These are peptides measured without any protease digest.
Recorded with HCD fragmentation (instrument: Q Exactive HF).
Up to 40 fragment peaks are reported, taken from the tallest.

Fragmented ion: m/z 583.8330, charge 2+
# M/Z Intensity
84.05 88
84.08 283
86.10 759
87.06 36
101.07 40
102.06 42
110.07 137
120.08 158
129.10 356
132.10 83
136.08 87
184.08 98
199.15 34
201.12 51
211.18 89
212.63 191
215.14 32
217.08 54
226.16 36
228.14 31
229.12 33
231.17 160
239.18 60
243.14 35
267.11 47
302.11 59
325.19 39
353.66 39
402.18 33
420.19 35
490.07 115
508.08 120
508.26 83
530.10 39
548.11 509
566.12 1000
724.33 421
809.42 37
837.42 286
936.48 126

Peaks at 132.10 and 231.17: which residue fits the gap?
For a gap of 99.07, the match is valine (V), with residue mass 99.07.

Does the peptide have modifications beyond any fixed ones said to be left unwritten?
No reportable modification.

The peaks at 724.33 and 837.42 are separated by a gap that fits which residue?
Gap 113.09: leucine or isoleucine (L/I), residue mass 113.08.

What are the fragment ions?
y1 132.10, y2 231.17, b2 267.11, b5 508.26, b7 724.33, b8 837.42, b9 936.48, b7-H2O²⁺ 353.66, a8 809.42, immonium E-H2O 84.05, immonium L/I 86.10, immonium E 102.06, immonium H 110.07

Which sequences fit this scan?
HEAGITDIVVL (99%)

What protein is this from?
Guanosine-3',5'-bis(diphosphate) 3'-pyrophosphohydrolase MESH1 (HDDC3, Q8N4P3), residues 45 to 55.

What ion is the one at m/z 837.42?
Ion: b8. m/z: 837.42. Corresponds to the first 8 residues (HEAGITDI), charge 1+.